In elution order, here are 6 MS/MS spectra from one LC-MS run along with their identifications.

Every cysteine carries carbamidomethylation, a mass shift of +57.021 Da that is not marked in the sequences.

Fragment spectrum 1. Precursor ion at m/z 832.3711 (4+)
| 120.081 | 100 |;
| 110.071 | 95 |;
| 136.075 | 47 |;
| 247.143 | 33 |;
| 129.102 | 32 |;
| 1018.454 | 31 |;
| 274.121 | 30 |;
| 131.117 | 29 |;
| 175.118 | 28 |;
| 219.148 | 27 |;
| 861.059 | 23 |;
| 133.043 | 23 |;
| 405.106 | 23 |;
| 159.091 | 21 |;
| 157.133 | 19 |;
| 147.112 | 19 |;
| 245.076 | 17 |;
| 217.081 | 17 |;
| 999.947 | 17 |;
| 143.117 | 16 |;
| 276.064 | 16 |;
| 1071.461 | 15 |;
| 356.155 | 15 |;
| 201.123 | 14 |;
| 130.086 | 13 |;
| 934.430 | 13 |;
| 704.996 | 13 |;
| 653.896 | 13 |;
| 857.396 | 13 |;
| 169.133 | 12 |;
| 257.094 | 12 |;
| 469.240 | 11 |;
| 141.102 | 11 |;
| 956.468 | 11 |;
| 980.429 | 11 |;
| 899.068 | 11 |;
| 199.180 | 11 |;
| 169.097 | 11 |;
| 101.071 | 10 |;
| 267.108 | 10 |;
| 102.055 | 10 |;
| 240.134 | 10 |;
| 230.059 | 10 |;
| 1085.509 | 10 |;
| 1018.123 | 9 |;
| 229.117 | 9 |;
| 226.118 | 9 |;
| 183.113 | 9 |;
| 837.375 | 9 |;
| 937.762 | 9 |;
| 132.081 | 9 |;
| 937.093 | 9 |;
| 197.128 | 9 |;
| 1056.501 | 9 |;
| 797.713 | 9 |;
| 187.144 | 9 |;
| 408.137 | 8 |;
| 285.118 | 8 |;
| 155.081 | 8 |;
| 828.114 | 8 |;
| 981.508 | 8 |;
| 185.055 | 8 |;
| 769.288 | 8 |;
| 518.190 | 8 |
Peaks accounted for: 110.07 (immonium H), 136.08 (immonium Y), 1018.45 (y26+++ iso1), 274.12 (b2+), 175.12 (y1+), 133.04 (immonium C(cam)), 405.11 (int CDE), 1071.46 (y27+++), 857.40 (y7+), 956.47 (y8+), 899.07 (y23+++), 101.07 (immonium Q), 102.06 (immonium E), 1085.51 (y9+), 1018.12 (y26+++), 408.14 (int DYE), 518.19 (b4+)
First choice: ICDELDAPSHCTADYEIIHEVCHAVSQR with an M+1 precursor, probability 0.90
Modifications: only the fixed ones

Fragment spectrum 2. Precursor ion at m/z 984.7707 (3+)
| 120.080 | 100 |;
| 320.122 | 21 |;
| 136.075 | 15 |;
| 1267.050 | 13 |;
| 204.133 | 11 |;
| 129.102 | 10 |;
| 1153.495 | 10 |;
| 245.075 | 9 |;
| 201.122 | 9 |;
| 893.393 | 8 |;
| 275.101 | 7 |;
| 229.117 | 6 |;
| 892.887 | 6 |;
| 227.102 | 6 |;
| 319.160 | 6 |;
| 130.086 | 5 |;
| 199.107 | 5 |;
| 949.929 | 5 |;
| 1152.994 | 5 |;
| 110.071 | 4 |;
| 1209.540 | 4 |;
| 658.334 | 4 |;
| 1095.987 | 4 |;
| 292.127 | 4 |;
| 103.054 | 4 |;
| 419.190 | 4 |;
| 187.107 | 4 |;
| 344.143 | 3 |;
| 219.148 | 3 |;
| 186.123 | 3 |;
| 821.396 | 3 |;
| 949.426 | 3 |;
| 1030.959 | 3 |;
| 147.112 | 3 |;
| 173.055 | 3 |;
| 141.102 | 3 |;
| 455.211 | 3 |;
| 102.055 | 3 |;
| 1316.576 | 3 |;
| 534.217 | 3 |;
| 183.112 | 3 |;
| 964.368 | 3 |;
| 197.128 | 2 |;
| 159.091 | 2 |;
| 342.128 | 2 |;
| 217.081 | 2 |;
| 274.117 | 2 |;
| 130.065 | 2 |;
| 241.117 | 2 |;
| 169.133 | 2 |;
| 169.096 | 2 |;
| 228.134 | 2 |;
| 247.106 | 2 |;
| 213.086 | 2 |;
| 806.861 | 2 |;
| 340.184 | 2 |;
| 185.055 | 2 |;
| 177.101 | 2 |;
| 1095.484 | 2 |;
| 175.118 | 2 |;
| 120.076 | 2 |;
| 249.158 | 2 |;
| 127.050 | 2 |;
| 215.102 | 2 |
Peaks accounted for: 120.08 (immonium F), 320.12 (b3+), 136.08 (immonium Y), 1267.05 (y21++), 204.13 (y2+), 129.10 (y1-H2O+), 1153.50 (y19++ iso1), 245.08 (int DE), 201.12 (int DL-CO), 893.39 (y15++ iso1), 229.12 (int DL), 892.89 (y15++), 227.10 (int PE), 319.16 (y3+), 130.09 (y1-NH3+), 199.11 (int PE-CO), 949.93 (y16++ iso1), 1152.99 (y19++), 1209.54 (y20++), 658.33 (y6+), 1095.99 (y18++ iso1), 292.13 (a3+), 419.19 (b4+), 187.11 (y2-NH3+), 344.14 (int DLD), 186.12 (y2-H2O+), 821.40 (y7+), 949.43 (y16++), 1030.96 (y17++), 147.11 (y1+), 173.06 (b2+), 455.21 (int PELD), 102.06 (immonium E), 1316.58 (y22++), 534.22 (b5+), 342.13 (int PED), 217.08 (int DE-CO), 806.86 (y13++), 340.18 (int PEL), 1095.48 (y18++), 215.10 (int VD)
First choice: DGFVDLDEYIGDMYRPEDYPELDGK with an M+1 precursor, probability 0.99
Modifications: none
Source protein: Reticulocalbin-3 (Bma-calu-1, A0A4E9ETW3)
Protein's organism: Brugia malayi

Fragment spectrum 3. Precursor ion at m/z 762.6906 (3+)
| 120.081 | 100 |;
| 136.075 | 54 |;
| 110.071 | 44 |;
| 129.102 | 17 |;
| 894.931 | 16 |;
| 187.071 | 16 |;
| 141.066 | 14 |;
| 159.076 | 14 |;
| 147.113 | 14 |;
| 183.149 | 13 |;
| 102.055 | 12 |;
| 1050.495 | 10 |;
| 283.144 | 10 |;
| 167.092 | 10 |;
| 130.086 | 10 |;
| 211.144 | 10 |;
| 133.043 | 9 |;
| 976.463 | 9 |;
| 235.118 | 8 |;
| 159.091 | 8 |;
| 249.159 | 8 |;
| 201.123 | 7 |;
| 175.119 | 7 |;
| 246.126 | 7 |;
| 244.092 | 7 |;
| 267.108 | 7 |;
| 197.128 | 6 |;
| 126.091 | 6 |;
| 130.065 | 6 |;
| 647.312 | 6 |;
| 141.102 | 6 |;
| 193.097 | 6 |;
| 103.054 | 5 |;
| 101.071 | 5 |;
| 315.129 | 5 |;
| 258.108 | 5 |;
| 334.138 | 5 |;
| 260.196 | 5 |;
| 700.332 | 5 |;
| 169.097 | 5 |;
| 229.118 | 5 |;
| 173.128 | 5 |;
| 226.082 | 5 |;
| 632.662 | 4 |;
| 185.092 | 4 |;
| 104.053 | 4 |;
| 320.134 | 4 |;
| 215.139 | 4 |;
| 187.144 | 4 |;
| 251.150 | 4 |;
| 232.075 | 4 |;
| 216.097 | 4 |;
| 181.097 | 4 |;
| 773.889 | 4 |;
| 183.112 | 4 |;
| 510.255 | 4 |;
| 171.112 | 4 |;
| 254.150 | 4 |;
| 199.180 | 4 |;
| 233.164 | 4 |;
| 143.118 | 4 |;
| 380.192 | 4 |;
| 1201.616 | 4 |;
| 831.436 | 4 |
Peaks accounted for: 120.08 (immonium F), 136.08 (immonium Y), 110.07 (immonium H), 129.10 (y1-H2O+), 894.93 (y15++), 187.07 (b2+), 159.08 (a2+), 147.11 (y1+), 102.06 (immonium E), 130.09 (y1-NH3+), 133.04 (immonium C(cam)), 976.46 (y16++), 244.09 (int NE), 267.11 (int HE), 647.31 (y5+), 101.07 (immonium Q), 315.13 (int NEA), 258.11 (int QE), 334.14 (b3+), 700.33 (y17+++), 226.08 (int NE-H2O), 251.15 (int IH), 232.08 (int AC), 216.10 (int NE-CO), 510.26 (y4+), 380.19 (int IHE), 1201.62 (y10+), 831.44 (y7+)
First choice: GEFYNEACILQEAIHEAYK with an M+1 precursor, probability 0.90
Modifications: only the fixed ones
Source protein: NADH dehydrogenase [ubiquinone] flavoprotein 1, mitochondrial (Bma-nuo-1, A0A0K0J4J0)
Protein's organism: Brugia malayi

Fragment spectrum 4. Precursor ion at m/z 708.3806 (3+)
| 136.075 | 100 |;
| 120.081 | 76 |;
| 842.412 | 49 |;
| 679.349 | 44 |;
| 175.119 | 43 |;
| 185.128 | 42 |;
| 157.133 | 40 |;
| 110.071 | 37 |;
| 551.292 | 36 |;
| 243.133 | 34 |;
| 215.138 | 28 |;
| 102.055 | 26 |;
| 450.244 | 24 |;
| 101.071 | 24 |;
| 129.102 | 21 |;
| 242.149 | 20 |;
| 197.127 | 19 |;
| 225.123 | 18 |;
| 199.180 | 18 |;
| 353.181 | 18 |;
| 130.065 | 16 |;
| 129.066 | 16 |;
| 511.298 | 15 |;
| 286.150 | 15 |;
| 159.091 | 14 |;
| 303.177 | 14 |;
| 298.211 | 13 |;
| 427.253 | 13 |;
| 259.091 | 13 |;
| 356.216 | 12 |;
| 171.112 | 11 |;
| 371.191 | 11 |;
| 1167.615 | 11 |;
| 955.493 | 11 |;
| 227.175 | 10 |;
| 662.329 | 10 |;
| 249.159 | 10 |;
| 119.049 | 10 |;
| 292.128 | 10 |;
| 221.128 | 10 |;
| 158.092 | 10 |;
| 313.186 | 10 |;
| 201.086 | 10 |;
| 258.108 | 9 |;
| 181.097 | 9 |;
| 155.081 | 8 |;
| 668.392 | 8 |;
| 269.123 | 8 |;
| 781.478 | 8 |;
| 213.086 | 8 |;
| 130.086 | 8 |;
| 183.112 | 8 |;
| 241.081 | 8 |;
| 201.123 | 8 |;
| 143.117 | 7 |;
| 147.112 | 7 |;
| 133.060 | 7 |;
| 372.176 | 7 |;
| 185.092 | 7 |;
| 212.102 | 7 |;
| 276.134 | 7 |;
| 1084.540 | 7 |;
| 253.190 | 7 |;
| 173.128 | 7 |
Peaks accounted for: 136.08 (immonium Y), 120.08 (immonium F), 842.41 (y6+), 679.35 (y5+), 175.12 (y1+), 185.13 (b2+), 157.13 (a2+), 551.29 (y4+), 243.13 (int LE), 215.14 (int LE-CO), 102.06 (immonium E), 450.24 (y3+), 101.07 (immonium Q), 242.15 (int LQ), 225.12 (int LE-H2O), 199.18 (int LL-CO), 353.18 (int ELQ-H2O), 129.07 (int GA), 286.15 (y2-NH3+), 303.18 (y2+), 298.21 (b3+), 427.25 (b4+), 259.09 (int EE), 356.22 (int LLE), 171.11 (int LG), 371.19 (int ELQ), 1167.62 (b11+), 955.49 (y7+), 227.18 (int LL), 662.33 (y5-NH3+), 292.13 (int YQ), 158.09 (y1-NH3+), 201.09 (int AE), 258.11 (int GAE), 668.39 (b6+), 781.48 (b7+), 241.08 (int EE-H2O), 143.12 (int LG-CO), 372.18 (int EEL), 276.13 (int FQ), 1084.54 (y8+)
First choice: ALLELQLGAEELYQTFQR with an M+1 precursor, probability 0.99
Modifications: none
Source protein: BMA-EEF-2 (bma-eef-2, A0A0H5S693)
Protein's organism: Brugia malayi

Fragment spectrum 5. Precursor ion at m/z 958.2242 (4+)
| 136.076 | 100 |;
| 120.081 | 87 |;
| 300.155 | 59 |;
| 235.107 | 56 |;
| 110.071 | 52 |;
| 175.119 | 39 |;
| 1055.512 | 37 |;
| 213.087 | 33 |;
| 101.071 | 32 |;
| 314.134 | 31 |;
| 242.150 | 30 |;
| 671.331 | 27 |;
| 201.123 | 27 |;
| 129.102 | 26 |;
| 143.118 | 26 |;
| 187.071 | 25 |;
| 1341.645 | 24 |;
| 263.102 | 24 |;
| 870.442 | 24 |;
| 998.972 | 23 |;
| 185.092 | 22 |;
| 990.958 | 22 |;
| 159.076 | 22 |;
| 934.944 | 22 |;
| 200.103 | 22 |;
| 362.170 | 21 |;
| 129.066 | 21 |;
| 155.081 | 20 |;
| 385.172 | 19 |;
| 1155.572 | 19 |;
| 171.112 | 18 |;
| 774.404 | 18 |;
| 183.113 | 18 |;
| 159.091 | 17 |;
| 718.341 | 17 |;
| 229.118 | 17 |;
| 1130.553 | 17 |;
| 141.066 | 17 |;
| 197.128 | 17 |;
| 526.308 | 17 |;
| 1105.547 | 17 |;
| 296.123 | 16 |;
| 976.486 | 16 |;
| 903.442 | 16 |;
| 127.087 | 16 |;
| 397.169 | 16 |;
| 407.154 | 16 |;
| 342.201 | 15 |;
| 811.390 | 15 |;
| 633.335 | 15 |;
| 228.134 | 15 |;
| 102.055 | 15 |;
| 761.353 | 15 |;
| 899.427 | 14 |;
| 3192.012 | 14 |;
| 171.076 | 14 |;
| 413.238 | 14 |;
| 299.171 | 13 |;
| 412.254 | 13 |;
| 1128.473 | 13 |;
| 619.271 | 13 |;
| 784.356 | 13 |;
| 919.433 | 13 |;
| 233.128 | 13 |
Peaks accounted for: 136.08 (immonium Y), 120.08 (immonium F), 300.16 (b3+), 235.11 (int AY), 110.07 (immonium H), 175.12 (y1+), 1055.51 (y19++), 213.09 (int PD), 101.07 (immonium Q), 314.13 (int PDT), 242.15 (int LQ), 671.33 (y12++), 201.12 (int DL-CO), 143.12 (int AV-CO), 187.07 (b2+), 1341.65 (y12+), 263.10 (int DF), 870.44 (y7+), 998.97 (y18++), 185.09 (int PD-CO), 159.08 (a2+), 934.94 (y17++), 200.10 (int QA), 362.17 (int DFV), 155.08 (int GP), 385.17 (int PDTA), 171.11 (int AV), 774.40 (b7+), 229.12 (int DL), 1130.55 (y9+), 526.31 (y4+), 296.12 (int PDT-H2O), 903.44 (b8+), 127.09 (int GP-CO), 342.20 (int DLI), 102.06 (immonium E), 899.43 (y16++), 413.24 (b4+), 299.17 (int QAV), 412.25 (int VLQA), 619.27 (int PDTAYA), 784.36 (y14-NH3++)
First choice: ADLIDFVEPDTAYAVVLQAVNQDGPGPYSEQHTIR with an M+1 precursor, probability 0.90
Modifications: none

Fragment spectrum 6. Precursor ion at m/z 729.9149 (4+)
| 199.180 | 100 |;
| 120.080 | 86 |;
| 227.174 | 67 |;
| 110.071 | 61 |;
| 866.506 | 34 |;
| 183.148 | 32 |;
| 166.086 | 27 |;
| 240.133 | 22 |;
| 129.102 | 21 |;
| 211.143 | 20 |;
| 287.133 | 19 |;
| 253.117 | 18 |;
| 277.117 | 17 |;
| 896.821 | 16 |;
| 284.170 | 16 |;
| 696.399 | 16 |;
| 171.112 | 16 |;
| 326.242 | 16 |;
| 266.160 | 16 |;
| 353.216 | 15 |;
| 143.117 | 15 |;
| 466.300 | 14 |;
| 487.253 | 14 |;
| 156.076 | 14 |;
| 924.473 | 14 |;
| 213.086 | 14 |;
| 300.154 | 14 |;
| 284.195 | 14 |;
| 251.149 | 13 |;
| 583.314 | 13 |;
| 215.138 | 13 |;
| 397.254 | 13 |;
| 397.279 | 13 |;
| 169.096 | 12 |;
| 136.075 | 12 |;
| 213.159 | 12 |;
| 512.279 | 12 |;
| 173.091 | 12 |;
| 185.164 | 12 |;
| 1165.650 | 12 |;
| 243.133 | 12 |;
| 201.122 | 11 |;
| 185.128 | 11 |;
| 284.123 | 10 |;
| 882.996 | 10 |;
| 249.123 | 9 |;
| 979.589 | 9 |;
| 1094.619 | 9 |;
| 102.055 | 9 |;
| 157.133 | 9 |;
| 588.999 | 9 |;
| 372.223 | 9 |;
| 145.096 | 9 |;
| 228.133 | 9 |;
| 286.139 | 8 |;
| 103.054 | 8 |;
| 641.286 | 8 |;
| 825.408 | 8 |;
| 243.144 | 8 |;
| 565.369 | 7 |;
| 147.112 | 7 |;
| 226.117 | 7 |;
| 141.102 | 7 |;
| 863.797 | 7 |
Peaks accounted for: 199.18 (a2+), 120.08 (immonium F), 227.17 (b2+), 110.07 (immonium H), 866.51 (y8+), 183.15 (int PI-CO), 129.10 (y1-H2O+), 211.14 (int PI), 277.12 (int FE), 896.82 (y25+++), 284.17 (y2+), 696.40 (y6+), 171.11 (int VA), 326.24 (b3+), 266.16 (y2-H2O+), 143.12 (int VA-CO), 487.25 (int PIFE), 213.09 (int DP), 300.15 (int IAD), 284.20 (int IVA), 251.15 (int LH), 583.31 (y5+), 215.14 (int EI-CO), 397.25 (y3+), 397.28 (b4+), 169.10 (int AP), 213.16 (int IV), 512.28 (y4+), 185.16 (int IV-CO), 1165.65 (y11+), 243.13 (int EI), 185.13 (int AI), 284.12 (int PDA), 883.00 (y16++), 249.12 (int FE-CO), 979.59 (y9+), 1094.62 (y10+), 102.06 (immonium E), 157.13 (int AI-CO), 589.00 (y16+++), 228.13 (int IN), 286.14 (int DIG), 243.14 (int NK), 147.11 (y1+), 141.10 (int AP-CO), 863.80 (y24+++)
First choice: IIVAINKDPDAPIFEIADIGLIADLHK with an M+2 precursor, probability 0.99
Modifications: none
Source protein: Electron transfer flavoprotein subunit alpha (Bm14086, A0A0K0J075)
Protein's organism: Brugia malayi

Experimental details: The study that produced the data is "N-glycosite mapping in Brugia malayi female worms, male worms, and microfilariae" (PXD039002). Sample origin: Brugia malayi. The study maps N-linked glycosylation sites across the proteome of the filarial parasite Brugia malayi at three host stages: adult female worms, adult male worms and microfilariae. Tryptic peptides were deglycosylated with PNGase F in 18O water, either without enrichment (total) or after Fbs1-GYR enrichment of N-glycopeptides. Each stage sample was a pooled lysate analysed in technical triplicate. Sample details: material: microfilariae; time: microfilariae; treatment: PNGase F deglycosylation in 18O water; extract: total tryptic peptides (no enrichment). Digested with trypsin. Instrument: Q Exactive, HCD.